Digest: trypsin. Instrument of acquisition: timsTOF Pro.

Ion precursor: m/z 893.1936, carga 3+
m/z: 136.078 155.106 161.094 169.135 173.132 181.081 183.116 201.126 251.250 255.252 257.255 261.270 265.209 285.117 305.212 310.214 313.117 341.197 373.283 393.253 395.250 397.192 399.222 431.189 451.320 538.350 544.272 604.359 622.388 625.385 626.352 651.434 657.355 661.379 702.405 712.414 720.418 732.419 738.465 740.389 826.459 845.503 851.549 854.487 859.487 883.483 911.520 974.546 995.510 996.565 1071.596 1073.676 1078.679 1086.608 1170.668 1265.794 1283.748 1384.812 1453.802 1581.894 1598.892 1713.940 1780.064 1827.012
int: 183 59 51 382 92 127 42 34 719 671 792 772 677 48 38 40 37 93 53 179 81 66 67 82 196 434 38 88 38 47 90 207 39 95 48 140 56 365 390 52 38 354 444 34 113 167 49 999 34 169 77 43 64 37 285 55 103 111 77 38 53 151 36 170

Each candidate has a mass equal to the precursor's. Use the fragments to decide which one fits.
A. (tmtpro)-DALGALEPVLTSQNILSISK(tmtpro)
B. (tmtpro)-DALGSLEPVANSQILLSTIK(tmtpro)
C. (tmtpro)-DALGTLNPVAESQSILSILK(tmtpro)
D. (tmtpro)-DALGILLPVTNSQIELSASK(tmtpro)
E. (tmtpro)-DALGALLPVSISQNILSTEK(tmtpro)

A, (tmtpro)-DALGALEPVLTSQNILSISK(tmtpro).

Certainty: 99%
Peak labels:
mz,ion
974.546,b7
851.549,y5
538.350,y2
738.465,y4
732.419,b5
845.503,b6
1170.668,b9
651.434,y3
451.320,y1
1827.012,b15
1713.940,b14
1283.748,b10
661.379,b4
626.352,internal-PVLTSQ
604.359,b3
431.189,internal-TSQN
1071.596,b8
1078.679,y7
310.214,internal-PVL
305.212,tag ion